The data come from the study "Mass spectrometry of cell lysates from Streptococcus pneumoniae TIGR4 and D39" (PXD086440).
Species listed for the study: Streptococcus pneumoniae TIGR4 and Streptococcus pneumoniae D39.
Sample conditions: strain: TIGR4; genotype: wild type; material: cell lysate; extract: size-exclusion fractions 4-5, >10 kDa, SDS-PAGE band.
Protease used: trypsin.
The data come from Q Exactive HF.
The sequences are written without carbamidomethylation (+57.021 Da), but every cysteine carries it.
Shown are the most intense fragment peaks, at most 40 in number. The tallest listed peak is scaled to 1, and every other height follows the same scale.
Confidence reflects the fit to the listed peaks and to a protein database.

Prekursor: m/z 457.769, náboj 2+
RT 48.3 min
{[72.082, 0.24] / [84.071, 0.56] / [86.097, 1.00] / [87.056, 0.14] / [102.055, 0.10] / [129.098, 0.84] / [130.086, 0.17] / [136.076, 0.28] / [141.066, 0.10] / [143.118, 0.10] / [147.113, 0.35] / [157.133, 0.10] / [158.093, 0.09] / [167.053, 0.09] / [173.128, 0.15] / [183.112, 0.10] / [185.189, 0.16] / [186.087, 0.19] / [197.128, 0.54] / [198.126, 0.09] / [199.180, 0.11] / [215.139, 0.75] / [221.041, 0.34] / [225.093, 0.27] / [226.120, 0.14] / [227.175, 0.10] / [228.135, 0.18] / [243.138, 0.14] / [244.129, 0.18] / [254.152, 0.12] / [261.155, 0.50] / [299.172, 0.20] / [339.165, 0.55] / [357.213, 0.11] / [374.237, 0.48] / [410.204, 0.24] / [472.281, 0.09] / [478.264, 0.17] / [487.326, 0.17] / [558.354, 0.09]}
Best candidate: ELNAILNK, probability 99%
Modifications: none
Formula: C40H71N11O13
Monoisotopic mass: 913.5233 Da
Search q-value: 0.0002
From protein: Aminopeptidase (pepC, A0A0H2ZR44)
Residues: 170-177
Precursor neutral mass: 913.523 Da
Peak annotations: imm. L/I = 86.097 | a2 = 215.139 | b3-H2O = 339.165 | y2 = 261.155 | y3 = 374.237 | y1 = 147.113 | b4-H2O = 410.204 | int LNA = 299.172 | int NA = 186.087 | y2-NH3 = 244.129 | int LN = 228.135 | y1-NH3 = 130.086 | y4 = 487.326 | b2 = 243.138 | imm. N = 87.056 | int IL-CO = 199.180 | y3-NH3 = 357.213 | int IL = 227.175 | a1 = 102.055 | int NA-CO = 158.093 | y5 = 558.354